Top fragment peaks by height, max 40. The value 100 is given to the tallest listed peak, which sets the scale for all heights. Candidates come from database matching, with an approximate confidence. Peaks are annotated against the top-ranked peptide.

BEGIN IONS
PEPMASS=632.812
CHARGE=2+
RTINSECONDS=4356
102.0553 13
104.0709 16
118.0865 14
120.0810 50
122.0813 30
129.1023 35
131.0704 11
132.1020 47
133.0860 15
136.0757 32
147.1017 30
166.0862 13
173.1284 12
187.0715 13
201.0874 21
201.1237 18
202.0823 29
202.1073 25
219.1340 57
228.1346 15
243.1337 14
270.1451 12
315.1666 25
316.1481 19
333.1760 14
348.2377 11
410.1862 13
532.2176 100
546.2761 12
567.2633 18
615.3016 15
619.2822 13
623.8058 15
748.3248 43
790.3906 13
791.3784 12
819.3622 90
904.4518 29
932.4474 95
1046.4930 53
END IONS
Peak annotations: 132.1020 (y1 +L) | 219.1340 (y2 +S) | 333.1760 (y3 +N) | 619.2822 (b5) | 748.3248 (b6 +E) | 819.3622 (b7 +A) | 410.1862 (b7²⁺) | 932.4474 (b8 +L) | 1046.4930 (b9 +N) | 567.2633 (b10²⁺ +S) | 201.1237 (y2-H2O) | 315.1666 (y3-H2O) | 316.1481 (y3-NH3) | 904.4518 (a8) | 623.8058 (precursor-H2O²⁺) | 187.0715 (internal-GE) | 201.0874 (internal-EA) | 202.0823 (internal-NS) | 228.1346 (internal-LN) | 102.0553 (immonium E) | 120.0810 (immonium F)
First choice: REFGEEALNSL, 99%
Modified residues: none; Elemental formula: C54H85N15O20; Matched intensity: 62%; Bonds covered: 6 of 10; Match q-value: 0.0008; Protein's organism: Homo sapiens

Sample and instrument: Species sampled: Homo sapiens. Recorded for this sample: strain: HMy2.C1R transfected with HLA-B*40:02; material: B lymphoblastoid cells; extract: HLA class I-bound peptides (W6/32 immunoaffinity, acid elution). Protease treatment was omitted before the peptides were measured. The peptide ions were fragmented by HCD; the mass spectrometer was Q Exactive.